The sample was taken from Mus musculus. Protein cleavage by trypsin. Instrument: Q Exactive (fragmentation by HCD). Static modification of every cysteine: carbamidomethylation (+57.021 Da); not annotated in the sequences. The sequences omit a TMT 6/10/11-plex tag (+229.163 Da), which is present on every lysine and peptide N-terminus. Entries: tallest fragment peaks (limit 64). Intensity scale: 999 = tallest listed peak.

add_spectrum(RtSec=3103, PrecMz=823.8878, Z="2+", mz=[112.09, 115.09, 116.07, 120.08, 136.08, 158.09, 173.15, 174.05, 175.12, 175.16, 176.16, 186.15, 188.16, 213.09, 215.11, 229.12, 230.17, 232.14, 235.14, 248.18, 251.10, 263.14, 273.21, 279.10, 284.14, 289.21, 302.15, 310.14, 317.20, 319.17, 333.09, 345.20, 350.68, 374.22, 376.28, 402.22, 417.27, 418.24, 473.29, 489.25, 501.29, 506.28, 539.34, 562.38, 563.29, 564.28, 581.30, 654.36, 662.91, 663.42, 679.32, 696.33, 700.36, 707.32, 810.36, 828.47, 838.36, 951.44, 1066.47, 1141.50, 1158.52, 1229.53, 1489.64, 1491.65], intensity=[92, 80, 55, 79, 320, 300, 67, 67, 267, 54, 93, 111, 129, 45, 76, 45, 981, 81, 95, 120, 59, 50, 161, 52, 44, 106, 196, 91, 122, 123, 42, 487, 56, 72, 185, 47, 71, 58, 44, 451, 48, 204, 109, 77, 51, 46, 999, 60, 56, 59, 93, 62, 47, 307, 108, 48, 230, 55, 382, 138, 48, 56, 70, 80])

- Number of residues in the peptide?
  Its length is 12 residues.

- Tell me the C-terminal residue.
  Arginine (R)

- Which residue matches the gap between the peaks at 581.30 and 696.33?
  Between the peaks lies a gap of 115.03, matching aspartate (D), for which the residue mass is 115.03.

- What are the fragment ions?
  y1 = 175.12; y2 = 232.14; y3 = 319.17; y4 = 418.24; y5 = 581.30; y6 = 696.33; y9 = 1158.52; b1 = 317.20; b2 = 374.22; b3 = 489.25; b4 = 707.32; b5 = 838.36; b6 = 951.44; b7 = 1066.47; b8 = 1229.53; y1-NH3 = 158.09; y2-NH3 = 215.11; y3-NH3 = 302.15; y5-H2O = 563.29; y5-NH3 = 564.28; y9-NH3 = 1141.50; a1 = 289.21; a4 = 679.32; a5 = 810.36; int(ID) = 229.12; int(YV-CO) = 235.14; int(DY-CO) = 251.10; int(YV) = 263.14; int(DY) = 279.10; immonium R-NH3 = 112.09; immonium Y = 136.08; intact tag = 230.17

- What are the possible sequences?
  SGDW(diox)MIDYVSGR (very likely, 90%)